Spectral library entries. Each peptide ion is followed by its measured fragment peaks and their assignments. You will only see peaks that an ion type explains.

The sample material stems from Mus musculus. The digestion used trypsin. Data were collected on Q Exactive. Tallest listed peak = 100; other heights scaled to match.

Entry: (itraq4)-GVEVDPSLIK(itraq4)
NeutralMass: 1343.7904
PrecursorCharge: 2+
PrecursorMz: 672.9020
mz_values: [291.215, 701.468, 644.337, 145.108, 430.242, 404.298, 202.130, 301.199, 529.311, 402.246, 273.204, 517.381, 816.494, 280.165, 298.176, 604.416, 683.460, 810.413, 828.425, 102.055, 501.313, 915.565, 174.134]
intensity_values: [100, 93, 69, 64, 58, 46, 23, 23, 20, 18, 15, 10, 10, 9, 8, 7, 6, 6, 6, 5, 5, 5, 5]
assignment: ["y1", "y5", "b5", "tag ion", "b3", "y2", "b1", "b2", "b4", "a3", "a2", "y3", "y6", "int. PSL-H2O", "int. PSL", "y4", "y5-H2O", "b7-H2O", "b7", "imm. E", "a4", "y7", "a1"]
Confidence: 0.99

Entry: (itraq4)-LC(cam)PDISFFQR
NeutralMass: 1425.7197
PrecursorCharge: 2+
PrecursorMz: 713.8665
mz_values: [175.119, 797.430, 1009.510, 145.108, 1169.543, 120.081, 258.193, 230.198, 630.305, 158.092, 390.229, 684.349, 418.226, 326.169, 912.459, 101.071, 373.117, 992.483, 133.043, 812.410, 286.151, 743.391, 112.087]
intensity_values: [100, 79, 73, 71, 52, 50, 34, 22, 18, 16, 15, 14, 13, 11, 11, 9, 9, 8, 8, 8, 7, 7, 7]
assignment: ["y1", "y6", "y8", "tag ion", "y9", "imm. F", "b1", "a1", "b4", "y1-NH3", "a2", "y5", "b2", "int. PDI", "y7", "imm. Q", "int. C(cam)PD", "y8-NH3", "imm. C(cam)", "b6-H2O", "y2-NH3", "b5", "imm. R-NH3"]
Confidence: 0.99

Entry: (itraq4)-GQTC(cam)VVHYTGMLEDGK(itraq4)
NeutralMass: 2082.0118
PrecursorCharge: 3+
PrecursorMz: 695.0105
mz_values: [110.071, 348.236, 789.405, 690.337, 591.269, 291.215, 145.108, 463.735, 994.500, 463.263, 136.076, 893.453, 705.392, 1157.565, 431.237, 624.304, 273.134, 662.341, 563.273, 545.267, 301.130, 330.189, 133.043, 574.296, 101.071, 836.436, 761.411, 237.134, 615.299, 402.178, 926.468]
intensity_values: [100, 74, 66, 63, 41, 39, 28, 23, 23, 22, 21, 16, 16, 14, 12, 11, 11, 10, 9, 8, 8, 8, 7, 7, 6, 6, 6, 5, 5, 4, 4]
assignment: ["imm. H", "y2", "b6", "b5", "b4", "y1", "tag ion", "b7++", "y8", "y3", "imm. Y", "y7", "y5", "y9", "b3", "b10++", "int. HY-CO", "a5", "a4", "b8++", "int. HY", "b2", "imm. C(cam)", "y4-H2O", "imm. Q", "y6", "a6", "int. VH", "b10-H2O++", "int. HYT", "b7"]
Confidence: 0.99

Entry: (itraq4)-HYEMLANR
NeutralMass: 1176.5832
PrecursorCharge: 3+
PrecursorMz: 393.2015
mz_values: [360.199, 136.076, 175.119, 473.283, 282.168, 574.274, 145.108, 272.135, 158.092, 104.053, 110.071, 289.162, 445.232, 604.324, 343.172, 287.641, 102.055, 217.137, 254.173, 186.087, 546.280, 456.257, 112.087, 245.132, 223.119, 157.134, 185.129, 705.314]
intensity_values: [100, 97, 89, 60, 52, 43, 39, 32, 27, 26, 24, 23, 21, 19, 19, 16, 16, 11, 9, 9, 8, 7, 6, 6, 6, 6, 6, 4]
assignment: ["y3", "imm. Y", "y1", "y4", "b1", "b3", "tag ion", "y2-NH3", "y1-NH3", "imm. M", "imm. H", "y2", "b2", "y5", "y3-NH3", "b3++", "imm. E", "int. ML-CO", "a1", "int. AN", "a3", "y4-NH3", "imm. R-NH3", "int. ML", "b2++", "int. LA-CO", "int. LA", "b4"]
Confidence: 0.99

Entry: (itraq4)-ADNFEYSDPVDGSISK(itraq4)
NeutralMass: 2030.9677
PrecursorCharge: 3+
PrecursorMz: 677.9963
mz_values: [721.328, 378.247, 136.076, 291.215, 145.109, 750.417, 169.134, 592.286, 1086.446, 635.385, 445.216, 564.290, 312.155, 120.081, 491.330, 331.172, 578.368, 884.385, 946.529, 197.129, 849.479, 732.401, 1068.438, 704.303, 693.333, 213.087, 102.055, 856.398, 617.375, 185.092, 953.417, 216.147, 465.261, 574.278]
intensity_values: [100, 100, 79, 74, 59, 51, 44, 43, 40, 40, 38, 28, 27, 26, 26, 22, 16, 16, 16, 14, 13, 10, 9, 8, 8, 8, 8, 7, 7, 6, 6, 6, 5, 4]
assignment: ["b5", "y2", "imm. Y", "y1", "tag ion", "y6", "int. PV-CO", "b4", "b8", "y5", "b3", "a4", "int. DPV", "imm. F", "y3", "b2", "y4", "b6", "y8", "int. PV", "y7", "y6-H2O", "b8-H2O", "b5-NH3", "a5", "int. DP", "imm. E", "a6", "y5-H2O", "int. DP-CO", "b7-H2O", "b1", "y8-NH3++", "b4-H2O"]
Confidence: 0.99

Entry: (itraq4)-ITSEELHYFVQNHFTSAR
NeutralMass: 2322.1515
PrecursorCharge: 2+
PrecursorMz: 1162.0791
mz_values: [704.358, 817.443, 145.108, 575.315, 1206.595, 258.193, 175.119, 1369.665, 110.071, 1506.721, 557.304, 960.464, 446.273, 718.362, 1059.529, 832.405, 926.504, 230.198, 954.500, 428.263, 581.303, 676.364, 803.405, 547.321, 434.236, 561.280, 359.241, 285.135, 136.075, 789.452, 815.380, 686.349, 380.168, 252.109, 942.458, 448.199, 1619.810, 399.177, 301.129, 799.436, 1117.564, 333.188, 251.149]
intensity_values: [100, 46, 42, 40, 31, 30, 23, 21, 21, 20, 18, 17, 16, 16, 15, 13, 12, 11, 11, 10, 10, 10, 9, 9, 8, 8, 8, 8, 6, 6, 6, 6, 6, 6, 6, 5, 5, 5, 5, 5, 5, 5, 4]
assignment: ["b5", "b6", "tag ion", "b4", "y10", "b1", "y1", "y11", "imm. H", "y12", "b4-H2O", "y8", "b3", "y6", "y9", "y7", "a7", "a1", "b7", "b3-H2O", "y5", "a5", "b12++", "a4", "y4", "int. LHYF", "b2", "int. HF", "imm. Y", "a6", "y7-NH3", "b5-H2O", "int. QNH", "int. NH", "y8-H2O", "int. HYF", "y13", "int. NHF", "int. HY", "b6-H2O", "b8", "y3", "int. LH"]
Confidence: 0.99